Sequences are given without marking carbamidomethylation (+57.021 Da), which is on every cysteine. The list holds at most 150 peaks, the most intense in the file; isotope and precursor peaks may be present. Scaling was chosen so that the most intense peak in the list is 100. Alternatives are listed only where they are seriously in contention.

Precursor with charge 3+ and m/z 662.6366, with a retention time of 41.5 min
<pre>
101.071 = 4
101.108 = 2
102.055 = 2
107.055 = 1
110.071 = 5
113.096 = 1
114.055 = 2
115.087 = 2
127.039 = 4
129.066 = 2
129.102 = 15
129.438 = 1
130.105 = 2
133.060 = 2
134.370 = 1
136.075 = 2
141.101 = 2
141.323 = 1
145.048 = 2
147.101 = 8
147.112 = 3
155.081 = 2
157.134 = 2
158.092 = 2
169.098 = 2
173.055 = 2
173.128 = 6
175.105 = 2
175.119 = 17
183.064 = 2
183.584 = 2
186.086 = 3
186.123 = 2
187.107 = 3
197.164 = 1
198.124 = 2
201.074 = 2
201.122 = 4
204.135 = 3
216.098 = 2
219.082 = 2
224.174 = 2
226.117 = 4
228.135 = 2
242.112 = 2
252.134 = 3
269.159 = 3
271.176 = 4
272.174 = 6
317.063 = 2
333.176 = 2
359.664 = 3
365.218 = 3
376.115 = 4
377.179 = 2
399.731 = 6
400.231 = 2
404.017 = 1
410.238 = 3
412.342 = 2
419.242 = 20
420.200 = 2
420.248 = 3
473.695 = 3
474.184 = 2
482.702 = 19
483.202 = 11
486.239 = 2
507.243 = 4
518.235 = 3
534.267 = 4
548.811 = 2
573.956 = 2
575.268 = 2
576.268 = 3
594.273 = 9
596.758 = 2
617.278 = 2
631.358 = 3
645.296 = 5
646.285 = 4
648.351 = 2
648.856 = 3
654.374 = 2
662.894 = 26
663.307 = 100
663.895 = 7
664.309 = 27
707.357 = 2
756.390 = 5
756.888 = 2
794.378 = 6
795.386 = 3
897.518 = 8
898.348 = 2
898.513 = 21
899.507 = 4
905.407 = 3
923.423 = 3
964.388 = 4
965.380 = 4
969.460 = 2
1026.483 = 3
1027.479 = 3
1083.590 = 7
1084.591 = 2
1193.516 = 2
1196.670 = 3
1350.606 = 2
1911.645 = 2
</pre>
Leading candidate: (+42.01)-AQTHHTMDVESLSSSEGK
Conf.: 99%
Modified residues: acetylation on the N-terminus
Theoretical neutral mass: 1984.8796 Da
Precursor mass error: +4.2 ppm
Backbone bonds with an ion: 13 of 17
Protein: GPR1/FUN34/yaaH family protein (CHLRE_17g702900v5, A0A2K3CP17)
Organism: Chlamydomonas reinhardtii
Peak identities: 101.071: immonium Q | 101.108: immonium K | 102.055: immonium E | 110.071: immonium H | 114.055: b1 | 129.102: y1-18 | 130.105: y1-18 M+1 | 147.112: y1 | 186.123: y2-18 | 187.107: y2-17 | 204.135: y2 | 242.112: b2 | 333.176: y3 | 359.664: b6^2 | 473.695: b8-18^2 | 474.184: b8-17^2 | 482.702: b8^2 | 483.202: b8^2 M+1 | 507.243: y5 | 576.268: y6-18 | 594.273: y6 | 596.758: b10^2 | 617.278: b5 | 707.357: y7 | 794.378: y8 | 795.386: y8 M+1 | 905.407: y9-18 | 923.423: y9 | 964.388: b8

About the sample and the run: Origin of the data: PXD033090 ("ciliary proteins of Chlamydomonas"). Taxonomy: Chlamydomonas reinhardtii. The sample: strain: 21gr (CC-1690, mt+); genotype: wild type; material: cilia. The proteins were cleaved with trypsin. Mass spectrometer: Q Exactive HF. Fragmentation method: HCD.